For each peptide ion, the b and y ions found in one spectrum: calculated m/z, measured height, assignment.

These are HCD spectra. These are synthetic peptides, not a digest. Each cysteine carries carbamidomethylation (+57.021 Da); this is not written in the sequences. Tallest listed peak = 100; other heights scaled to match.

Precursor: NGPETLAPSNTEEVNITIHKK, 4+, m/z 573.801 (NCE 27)
147.1128	7	y1
172.0717	3	b2
275.2078	3	y2
398.1670	1	b4
412.2667	4	y3
427.2664	3	y7²⁺
476.8005	3	y8²⁺
499.2147	12	b5
525.3508	4	y4
537.2897	100	y14³⁺
541.3218	4	y9²⁺
560.9687	7	y15³⁺
605.8431	6	y10²⁺
612.2988	26	b6
626.3984	12	y5
656.3670	6	y11²⁺
683.3359	7	b7
707.7111	1	y19³⁺
713.3884	14	y12²⁺
739.4825	3	y6
756.9045	20	y13²⁺
805.4308	97	y14²⁺
840.9494	9	y15²⁺
853.5254	7	y7
1081.6365	1	y9
1210.6790	1	y10

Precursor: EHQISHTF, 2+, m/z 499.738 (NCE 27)
166.0863	7	y1
267.1088	44	b2
267.1339	23	y2
366.6748	13	b6²⁺
395.1674	14	b3
404.1928	6	y3
417.1987	32	b7²⁺
435.2169	17	y7²⁺
491.2249	100	y4
508.2514	5	b4
595.2834	4	b5
604.3090	15	y5
732.3675	38	y6
833.3900	2	b7

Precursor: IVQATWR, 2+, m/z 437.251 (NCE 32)
175.1190	26	y1
213.1598	18	b2
331.1745	1	y5²⁺
341.2183	3	b3
361.1983	12	y2
412.2554	2	b4
462.2459	17	y3
533.2831	56	y4
661.3416	100	y5
760.4100	26	y6

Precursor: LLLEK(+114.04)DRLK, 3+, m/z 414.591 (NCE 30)
147.1128	8	y1
227.1754	21	b2
260.1969	2	y2
387.2350	13	y5²⁺
416.2980	13	y3
451.7563	21	y6²⁺
508.2984	100	y7²⁺
531.3250	15	y4
564.8404	39	y8²⁺
773.4628	30	y5
902.5054	35	y6
982.5680	2	b7
1015.5895	5	y7

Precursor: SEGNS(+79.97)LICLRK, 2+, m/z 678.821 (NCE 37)
147.1128	11	y1
217.0819	45	b2
274.1034	9	b3
303.2139	20	y2
345.2100	4	y5²⁺
388.1463	6	b4
416.2980	18	y3
542.2726	6	y8²⁺
576.3286	100	y4
689.4127	83	y5
802.4968	43	y6
969.4951	5	y7
1140.5594	3	y9

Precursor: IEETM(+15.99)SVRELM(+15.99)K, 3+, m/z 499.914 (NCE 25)
147.1128	3	y1
243.1339	24	b2
372.1765	1	b3
407.2323	1	y3
513.2595	2	y8²⁺
563.7834	13	y9²⁺
628.3047	100	y10²⁺
692.8260	85	y11²⁺

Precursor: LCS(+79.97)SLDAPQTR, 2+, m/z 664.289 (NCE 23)
175.1190	5	y1
274.1220	41	b2
276.1666	7	y2
404.2252	2	y3
441.1204	10	b3
501.2780	100	y4
528.1524	4	b4
572.3151	52	y5
607.7472	34	y10²⁺
641.2365	10	b5
687.3420	69	y6
756.2634	33	b6
800.4261	21	y7
827.3005	21	b7
887.4581	19	y8
1052.4119	3	b9
1054.4564	49	y9
1214.4872	2	y10

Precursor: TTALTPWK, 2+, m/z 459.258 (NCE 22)
147.1128	2	y1
203.1026	45	b2
274.1397	5	b3
333.1921	1	y2
387.2238	3	b4
408.7343	6	y7²⁺
430.2449	14	y3
488.2715	2	b5
531.2925	18	y4
644.3766	23	y5
715.4138	100	y6
816.4614	8	y7

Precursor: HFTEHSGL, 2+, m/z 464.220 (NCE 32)
132.1019	21	y1
189.1234	21	y2
276.1554	17	y3
285.1346	54	b2
326.6455	100	b5²⁺
370.1616	54	b6²⁺
386.1823	7	b3
398.6723	36	b7²⁺
413.2143	33	y4
515.2249	74	b4
542.2569	6	y5
652.2838	16	b5
790.3730	32	y7